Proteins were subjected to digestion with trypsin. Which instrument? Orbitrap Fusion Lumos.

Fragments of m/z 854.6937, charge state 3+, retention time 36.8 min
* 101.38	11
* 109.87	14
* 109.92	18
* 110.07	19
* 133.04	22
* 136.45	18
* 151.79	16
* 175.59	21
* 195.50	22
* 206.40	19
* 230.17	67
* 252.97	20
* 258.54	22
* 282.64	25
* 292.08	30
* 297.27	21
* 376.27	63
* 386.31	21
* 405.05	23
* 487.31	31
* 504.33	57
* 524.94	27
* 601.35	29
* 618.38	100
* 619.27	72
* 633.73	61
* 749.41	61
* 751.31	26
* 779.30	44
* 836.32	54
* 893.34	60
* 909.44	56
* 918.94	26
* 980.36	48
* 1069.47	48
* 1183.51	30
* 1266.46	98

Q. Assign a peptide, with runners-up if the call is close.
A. [+229.1629]-DGGC[+57.0215]C[+57.0215]GGSGNDLNC[+57.0215]C[+57.0215]MNQK[+229.1629] - 0.99

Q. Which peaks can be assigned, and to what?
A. 133.04 [Imm-C(cam)] | 230.17 [tag ion] | 292.08 [int. C[+57.0215]M] | 376.27 [y1] | 487.31 [y2-NH3] | 504.33 [y2] | 601.35 [y3-NH3] | 618.38 [y3] | 619.27 [b4] | 749.41 [y4] | 751.31 [a5] | 779.30 [b5] | 836.32 [b6] | 893.34 [b7] | 909.44 [y5] | 980.36 [b8] | 1069.47 [y6] | 1183.51 [y7] | 1266.46 [b11]

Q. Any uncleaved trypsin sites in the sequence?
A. Missed cleavages: none.

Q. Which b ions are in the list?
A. b4, b5, b6, b7, b8 and b11.

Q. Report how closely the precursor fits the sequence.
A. Calc. m/z 854.6937, error +0.1 ppm.

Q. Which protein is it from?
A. Xanthine dehydrogenase/oxidase (XDH, Q9MYW6), residues 166 to 184.